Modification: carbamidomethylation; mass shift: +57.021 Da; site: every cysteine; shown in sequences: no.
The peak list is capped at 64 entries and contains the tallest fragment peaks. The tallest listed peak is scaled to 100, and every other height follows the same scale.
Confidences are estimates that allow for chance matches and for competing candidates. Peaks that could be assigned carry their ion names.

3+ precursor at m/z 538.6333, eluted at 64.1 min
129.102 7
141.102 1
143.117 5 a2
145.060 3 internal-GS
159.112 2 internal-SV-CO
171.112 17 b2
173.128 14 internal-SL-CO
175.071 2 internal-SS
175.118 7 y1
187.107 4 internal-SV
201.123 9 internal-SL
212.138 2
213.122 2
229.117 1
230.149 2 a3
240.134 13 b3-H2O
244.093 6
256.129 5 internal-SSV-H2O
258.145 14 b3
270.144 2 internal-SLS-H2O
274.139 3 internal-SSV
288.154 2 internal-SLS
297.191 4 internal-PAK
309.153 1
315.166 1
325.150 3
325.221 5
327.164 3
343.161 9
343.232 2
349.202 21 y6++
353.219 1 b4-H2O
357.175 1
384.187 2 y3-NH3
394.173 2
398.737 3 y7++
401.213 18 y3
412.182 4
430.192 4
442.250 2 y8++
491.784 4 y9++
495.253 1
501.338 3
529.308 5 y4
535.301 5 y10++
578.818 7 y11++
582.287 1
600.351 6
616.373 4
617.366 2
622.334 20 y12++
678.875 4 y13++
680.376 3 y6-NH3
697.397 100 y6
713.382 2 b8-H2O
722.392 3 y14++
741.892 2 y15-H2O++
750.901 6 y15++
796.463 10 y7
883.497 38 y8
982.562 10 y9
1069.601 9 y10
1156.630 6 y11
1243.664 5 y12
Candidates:
#1 IGSLSSSVSVPAKPER - 0.99
Mods: none | Chemical formula: C69H120N20O24 | Monoisotopic mass: 1612.8784 Da | Mass error: -0.2 ppm | Share of listed intensity explained: 85% | Backbone bonds with an ion: 13 of 15 | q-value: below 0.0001 | Measured neutral mass: 1612.878 Da | Residues the ladder does not order: P11-A12, P14-E15

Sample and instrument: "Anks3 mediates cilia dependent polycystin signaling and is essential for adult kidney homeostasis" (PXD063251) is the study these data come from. The material is from Mus musculus. Experimental condition: strain: Pkd1 flox/flox; Pax8rtTA; TetOCre; material: primary kidney cell culture; extract: anti-Anks3 immunoprecipitate, 75 kDa gel band. Peptides were produced with trypsin as the protease. Data were collected on Q Exactive Plus.